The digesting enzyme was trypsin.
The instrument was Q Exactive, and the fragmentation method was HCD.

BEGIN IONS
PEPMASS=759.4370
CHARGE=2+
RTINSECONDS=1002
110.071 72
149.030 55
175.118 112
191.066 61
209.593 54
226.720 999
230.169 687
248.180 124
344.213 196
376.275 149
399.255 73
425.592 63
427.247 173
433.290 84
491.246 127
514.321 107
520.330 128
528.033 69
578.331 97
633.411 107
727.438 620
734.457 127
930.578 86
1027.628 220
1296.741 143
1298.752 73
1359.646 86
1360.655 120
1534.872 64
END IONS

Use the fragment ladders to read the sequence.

Neutral mass 1516.859 Da (precursor m/z 759.4370, 2+).

y ions, from the C-terminus, starting at water plus a proton (19.018):
y1 376.275: +357.257 = K(+229.16)
y2 433.290: +57.015 = G
y3 520.330: +87.040 = S
y4 633.411: +113.081 = L/I
y5 734.457: +101.046 = T
y7 930.578: +196.121 = a gap, perhaps P + V
y8 1027.628: +97.050 = P
Delta mass, final y ion to intact peptide (MH+): 490.24 = a gap, perhaps C(+57.02) + T, or M(+15.99) + N, after taking off the terminal +229.16

Stepping through the b ions from the N-terminus, beginning from a proton (1.007):
b1 344.213: +343.206 = N with the terminal +229.16
b2 491.246: +147.033 = M(+15.99)

Together the steps give [+229.1629]-NM[+15.9949]P<gap 196.121>TLSGK[+229.1629], with each open stretch written as its mass. Read L as L or I.

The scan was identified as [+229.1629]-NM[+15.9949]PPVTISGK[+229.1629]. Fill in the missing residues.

196.121: PV, 196.121 by calculation
The peptide's calculated mass is 1516.869 Da.

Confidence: secure
Peak annotations: 230.169 = cleaved tag | 727.438 = precursor-CH4SO++ | 1027.628 = y(8)+ | 344.213 = b(1)+ | 427.247 = b(2)-CH4SO+ | 376.275 = y(1)+ | 520.330 = y(3)+ | 734.457 = y(5)+ | 491.246 = b(2)+ | 514.321 = y(8)++ | 633.411 = y(4)+ | 930.578 = y(7)+ | 433.290 = y(2)+